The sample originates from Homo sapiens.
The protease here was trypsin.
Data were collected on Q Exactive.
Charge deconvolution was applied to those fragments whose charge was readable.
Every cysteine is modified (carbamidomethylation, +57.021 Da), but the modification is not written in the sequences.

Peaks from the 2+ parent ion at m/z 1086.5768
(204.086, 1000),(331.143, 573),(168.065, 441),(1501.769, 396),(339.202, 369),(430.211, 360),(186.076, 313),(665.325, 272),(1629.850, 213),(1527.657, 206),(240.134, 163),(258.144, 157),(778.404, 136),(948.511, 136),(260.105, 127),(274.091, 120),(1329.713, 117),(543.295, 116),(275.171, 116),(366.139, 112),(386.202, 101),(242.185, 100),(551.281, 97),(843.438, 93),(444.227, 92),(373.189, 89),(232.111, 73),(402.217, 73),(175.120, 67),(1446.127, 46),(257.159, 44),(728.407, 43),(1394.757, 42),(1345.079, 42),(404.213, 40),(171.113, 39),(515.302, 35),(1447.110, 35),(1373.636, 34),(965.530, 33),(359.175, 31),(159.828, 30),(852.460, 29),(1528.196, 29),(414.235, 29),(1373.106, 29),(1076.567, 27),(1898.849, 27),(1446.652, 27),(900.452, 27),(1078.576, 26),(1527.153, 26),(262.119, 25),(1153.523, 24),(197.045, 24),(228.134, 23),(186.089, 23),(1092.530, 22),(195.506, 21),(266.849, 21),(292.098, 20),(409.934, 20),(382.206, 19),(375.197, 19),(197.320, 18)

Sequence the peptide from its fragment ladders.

The 2+ precursor ion, m/z 1086.5768, has neutral mass 2171.139 Da.

y ladder, starting at 19.018 for water plus a proton, read from the C-terminus:
y2 275.171: +256.153 = perhaps K + Q (order unknown)
y3 404.213: +129.042 = E
y4 551.281: +147.068 = F
y5 665.325: +114.044 = N
y6 778.404: +113.079 = L/I
y8 948.511: +170.107 = perhaps A + V, or G + L/I (order unknown)
y9 1076.567: +128.056 = Q
y(n) 1329.713: +253.146 = perhaps P + R (order unknown)
y(n) 1501.769: +172.056 = perhaps D + G (order unknown)
y(n) 1629.850: +128.081 = K
From the final y ion to the whole peptide (MH+): 542.30 = a stretch that the mass alone does not identify

b series, read from the N-terminus, beginning at a proton (1.007):
b2 171.113: +170.106 = perhaps A + V, or G + L/I (order unknown)
b3 331.143: +160.030 = C(+57.02)
b4 430.211: +99.068 = V
b5 543.295: +113.084 = L/I
b7 728.407: +185.112 = perhaps G + K (order unknown)
b8 843.438: +115.031 = D
b9 900.452: +57.014 = G
b(n) 1394.757: +494.305 = a stretch that the mass alone does not identify

Joining the ladders at b 728.407 and y 1501.769: 57.02 = G
Joining the ladders at b 900.452 and y 1076.567: 196.13 = perhaps P + V (order unknown)

These steps get as far as <170.106>CVLKGDG<196.13>Q<170.107>LNFE<256.153>, leaving the gaps open. Read L as L or I.

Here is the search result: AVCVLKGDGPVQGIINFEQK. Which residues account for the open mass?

- AV: calculated 170.106, observed 170.106
- PV: calculated 196.121, observed 196.13
- GI: calculated 170.106, observed 170.107
- QK: calculated 256.154, observed 256.153
Its calculated mass is 2171.141 Da, and the precursor gives 2171.139.

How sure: 0.99
Peak identities:
ion	m/z
b3	331.143
y14	1501.769
b4	430.211
y5	665.325
y15	1629.850
y2-NH3	258.144
y6	778.404
y8	948.511
internal-VC	260.105
y12	1329.713
b5	543.295
y2	275.171
y3-H2O	386.202
internal-LK	242.185
y4	551.281
b8	843.438
internal-CVL	373.189
internal-VC-CO	232.111
a4	402.217
y2-H2O	257.159
b7	728.407
b14	1394.757
y3	404.213
b2	171.113
a5	515.302
internal-VCV	359.175
internal-LKGD	414.235
y9	1076.567
b9	900.452
b11-H2O	1078.576
internal-NF	262.119
internal-VQ	228.134
internal-GPVQ	382.206